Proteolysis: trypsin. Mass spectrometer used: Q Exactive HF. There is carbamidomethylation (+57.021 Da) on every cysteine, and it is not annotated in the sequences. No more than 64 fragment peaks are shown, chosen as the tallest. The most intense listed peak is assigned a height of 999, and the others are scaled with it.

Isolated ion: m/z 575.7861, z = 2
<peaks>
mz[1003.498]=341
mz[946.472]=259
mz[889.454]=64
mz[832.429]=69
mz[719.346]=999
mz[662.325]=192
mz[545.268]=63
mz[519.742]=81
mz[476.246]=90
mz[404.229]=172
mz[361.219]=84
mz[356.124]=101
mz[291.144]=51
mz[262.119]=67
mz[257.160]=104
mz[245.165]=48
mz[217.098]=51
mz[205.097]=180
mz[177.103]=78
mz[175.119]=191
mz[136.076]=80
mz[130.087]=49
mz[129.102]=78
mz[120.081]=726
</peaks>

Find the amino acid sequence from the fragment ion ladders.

Given a precursor m/z of 575.7861 and a charge of 2+, the neutral mass equals 1149.558 Da.

y series, read from the C-terminus, beginning at water plus a proton (19.018):
y1 175.119: +156.101 = R
y3 361.219: +186.100 = possibly S + V
y4 476.246: +115.027 = D
y5 662.325: +186.079 = W
y6 719.346: +57.021 = G
y7 832.429: +113.083 = L/I
y8 889.454: +57.025 = G
y9 946.472: +57.018 = G
y10 1003.498: +57.026 = G
Whole peptide (MH+) minus the last y ion: 147.07 = F

The b ions, taken from the N-terminus, build up from a proton (1.007):
b2 205.097: +204.090 = possibly F + G
b3 262.119: +57.022 = G

Reading, N- to C-terminus: FGGGLGWD(186.100 Da)R (unresolved stretches are given as masses). Mass does not tell L from I, so L stands for either.

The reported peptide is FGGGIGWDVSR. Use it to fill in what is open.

186.100 Da is VS, whose residues add up to 186.100.
The whole peptide comes to 1149.557 Da, against 1149.558 measured.

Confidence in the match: secure
What each peak is:
120.08,immonium F
175.12,y1
177.10,a2
205.10,b2
262.12,b3
361.22,y3
476.25,y4
662.33,y5
719.35,y6
832.43,y7
889.45,y8
946.47,y9
1003.50,y10